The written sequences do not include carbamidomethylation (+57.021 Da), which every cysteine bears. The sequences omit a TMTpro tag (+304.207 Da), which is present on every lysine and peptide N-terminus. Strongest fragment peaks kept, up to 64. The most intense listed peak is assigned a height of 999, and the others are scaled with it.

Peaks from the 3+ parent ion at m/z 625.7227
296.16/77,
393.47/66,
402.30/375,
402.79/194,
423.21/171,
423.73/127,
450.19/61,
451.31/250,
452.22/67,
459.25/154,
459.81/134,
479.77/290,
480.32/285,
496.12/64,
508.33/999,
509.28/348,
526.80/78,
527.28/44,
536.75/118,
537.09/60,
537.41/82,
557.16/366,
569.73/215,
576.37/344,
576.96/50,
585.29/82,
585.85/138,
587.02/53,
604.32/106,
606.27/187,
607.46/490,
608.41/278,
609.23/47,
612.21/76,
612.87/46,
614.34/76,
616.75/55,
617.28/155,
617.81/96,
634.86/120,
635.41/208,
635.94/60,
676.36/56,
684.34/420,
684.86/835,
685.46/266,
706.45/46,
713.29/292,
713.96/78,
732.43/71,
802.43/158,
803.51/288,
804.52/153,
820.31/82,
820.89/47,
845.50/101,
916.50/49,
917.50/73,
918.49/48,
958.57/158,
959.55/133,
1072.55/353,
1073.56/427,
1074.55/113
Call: VAEQLLNPVVGK [0.99]
Modifications: only the fixed ones
Backbone bonds with an ion: 9 of 11
Neutral mass: 1874.146 Da
Stretches of unproven order: V1-E3
Fragment ions: 402.30 (y5++), 451.31 (y1), 452.22 (y1 isotope), 459.25 (y6++), 479.77 (b6++), 508.33 (y2), 509.28 (y2 isotope), 536.75 (b7++), 576.37 (a3), 585.29 (b8++), 604.32 (b3), 607.46 (y3), 634.86 (b9++), 684.86 (b10++), 706.45 (y4), 732.43 (b4), 803.51 (y5), 804.52 (y5 isotope), 845.50 (b5), 917.50 (y6), 918.49 (y6 isotope), 958.57 (b6), 1072.55 (b7)

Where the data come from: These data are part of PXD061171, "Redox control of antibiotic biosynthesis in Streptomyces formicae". Species of origin: Streptomyces formicae. Conditions of this sample: material: whole-cell biomass; medium: SFM agar; time: 5 days growth. For digestion, trypsin was used. Mass spectrometer: Orbitrap Eclipse. Fragmentation method: CID. Fragments were measured at unit resolution, so match them within 0.5 m/z.